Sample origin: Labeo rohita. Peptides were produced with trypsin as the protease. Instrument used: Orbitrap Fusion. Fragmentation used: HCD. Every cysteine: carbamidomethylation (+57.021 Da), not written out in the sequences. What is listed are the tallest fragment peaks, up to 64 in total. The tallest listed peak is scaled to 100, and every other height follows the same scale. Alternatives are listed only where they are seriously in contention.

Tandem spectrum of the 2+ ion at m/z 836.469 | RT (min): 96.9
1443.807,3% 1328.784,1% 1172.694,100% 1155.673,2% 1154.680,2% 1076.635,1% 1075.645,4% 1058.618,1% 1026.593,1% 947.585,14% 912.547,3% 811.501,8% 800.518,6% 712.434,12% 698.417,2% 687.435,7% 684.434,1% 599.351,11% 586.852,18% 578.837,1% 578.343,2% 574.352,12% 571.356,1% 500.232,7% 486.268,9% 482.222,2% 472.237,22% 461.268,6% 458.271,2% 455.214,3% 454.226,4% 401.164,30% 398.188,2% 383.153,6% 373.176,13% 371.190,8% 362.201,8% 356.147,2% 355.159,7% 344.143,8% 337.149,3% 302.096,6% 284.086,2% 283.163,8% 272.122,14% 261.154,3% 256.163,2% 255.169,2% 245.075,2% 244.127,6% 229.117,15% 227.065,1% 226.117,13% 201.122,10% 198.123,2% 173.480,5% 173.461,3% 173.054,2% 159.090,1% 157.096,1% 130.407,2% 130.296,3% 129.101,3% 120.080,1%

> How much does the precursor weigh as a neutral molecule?
From (m/z − 1.00728) × 2 we get 1670.923 Da.

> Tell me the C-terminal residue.
K (lysine).

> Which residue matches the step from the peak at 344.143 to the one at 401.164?
The residue mass of glycine (G) is 57.021, which matches the gap of 57.021.

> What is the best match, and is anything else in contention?
VEDGVPQFLILVTGGK
Assignment confidence: 99%

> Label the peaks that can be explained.
261.15 = y3, 362.20 = y4, 461.27 = y5, 574.35 = y6, 687.44 = y7, 800.52 = y8, 947.59 = y9, 1075.65 = y10, 1172.69 = y11, 586.85 = y11^2, 1328.78 = y13, 1443.81 = y14, 229.12 = b2, 344.14 = b3, 401.16 = b4, 500.23 = b5, 129.10 = y1-H2O, 244.13 = y3-NH3, 1058.62 = y10-NH3, 1154.68 = y11-H2O, 1155.67 = y11-NH3, 578.34 = y11-NH3^2, 383.15 = b4-H2O, 482.22 = b5-H2O, 201.12 = a2, 472.24 = a5, 157.10 = internal-GV, 173.05 = internal-DG, 198.12 = internal-PQ-CO, 226.12 = internal-PQ, 227.07 = internal-ED-H2O, 245.08 = internal-ED, 272.12 = internal-DGV, 284.09 = internal-EDG-H2O, 302.10 = internal-EDG, 486.27 = internal-PQFL, 599.35 = internal-PQFLI, 712.43 = internal-PQFLIL, 120.08 = immonium F

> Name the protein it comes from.
Collagen alpha-3(VI) chain-like protein (ROHU_018803, A0A498NB91), residues 3242 to 3257; it is shared, with other genes numbering 1.

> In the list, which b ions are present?
b2, b3, b4 and b5.